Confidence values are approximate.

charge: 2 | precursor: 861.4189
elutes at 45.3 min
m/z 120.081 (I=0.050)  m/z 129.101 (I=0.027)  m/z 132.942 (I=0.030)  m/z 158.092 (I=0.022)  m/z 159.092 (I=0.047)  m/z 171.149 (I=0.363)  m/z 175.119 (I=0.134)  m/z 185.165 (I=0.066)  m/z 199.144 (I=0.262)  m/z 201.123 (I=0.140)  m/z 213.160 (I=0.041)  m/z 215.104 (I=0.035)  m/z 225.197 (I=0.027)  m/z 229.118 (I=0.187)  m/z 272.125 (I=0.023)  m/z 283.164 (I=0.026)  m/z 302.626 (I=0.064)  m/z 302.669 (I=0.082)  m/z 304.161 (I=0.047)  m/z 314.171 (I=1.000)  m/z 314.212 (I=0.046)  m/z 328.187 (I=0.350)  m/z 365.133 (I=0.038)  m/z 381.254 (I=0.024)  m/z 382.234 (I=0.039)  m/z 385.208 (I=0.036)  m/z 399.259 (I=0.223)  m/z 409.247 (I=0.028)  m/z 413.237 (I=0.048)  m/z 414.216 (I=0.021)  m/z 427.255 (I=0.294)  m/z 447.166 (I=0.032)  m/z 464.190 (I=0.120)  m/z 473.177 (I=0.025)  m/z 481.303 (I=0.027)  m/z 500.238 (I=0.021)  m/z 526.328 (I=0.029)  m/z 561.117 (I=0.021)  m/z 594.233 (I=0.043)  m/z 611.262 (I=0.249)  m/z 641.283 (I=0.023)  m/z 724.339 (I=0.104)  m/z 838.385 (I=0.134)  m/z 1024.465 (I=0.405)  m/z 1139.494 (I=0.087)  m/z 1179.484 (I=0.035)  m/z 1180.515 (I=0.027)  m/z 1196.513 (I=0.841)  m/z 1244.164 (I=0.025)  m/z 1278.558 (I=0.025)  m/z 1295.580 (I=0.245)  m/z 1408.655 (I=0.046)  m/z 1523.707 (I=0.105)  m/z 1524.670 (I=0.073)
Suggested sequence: VVDLVGDWNIFC(cam)ER, 99%
Chemical formula: C77H116N20O23S
Theoretical neutral mass: 1720.8243 Da
Precursor error: -0.6 ppm
Intensity explained: 90%
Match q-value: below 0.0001
From protein: Adenylosuccinate synthetase (EmuJ_001056900, A0A068YL28)
Location: 141-154
Measured neutral mass: 1720.823 Da
Matched peaks: immonium F = 120.081 | y1-NH3 = 158.092 | immonium W = 159.092 | a2 = 171.149 | y1 = 175.119 | int(LV-CO) = 185.165 | b2 = 199.144 | int(DL-CO) = 201.123 | int(LV) = 213.160 | int(VD) = 215.104 | int(DL) = 229.118 | int(VGD) = 272.125 | y2 = 304.161 | b3 = 314.171 | int(VDL) = 328.187 | int(DLVG) = 385.208 | a4 = 399.259 | b4-H2O = 409.247 | int(WNI) = 414.216 | b4 = 427.255 | y3-NH3 = 447.166 | y3 = 464.190 | int(GDWN) = 473.177 | b5 = 526.328 | y4-NH3 = 594.233 | y4 = 611.262 | y5 = 724.339 | y6 = 838.385 | y7 = 1024.465 | y8 = 1139.494 | y9-NH3 = 1179.484 | y9 = 1196.513 | y10-NH3 = 1278.558 | y10 = 1295.580 | y11 = 1408.655 | y12 = 1523.707

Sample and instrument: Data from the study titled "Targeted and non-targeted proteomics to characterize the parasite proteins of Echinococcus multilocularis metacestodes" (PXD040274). The sample is from Echinococcus multilocularis. The sample: material: metacestode vesicle tissue; method: nanoLC C18, Q Exactive, data-dependent label-free. Digestion of the proteins employed trypsin. Fragmentation: HCD.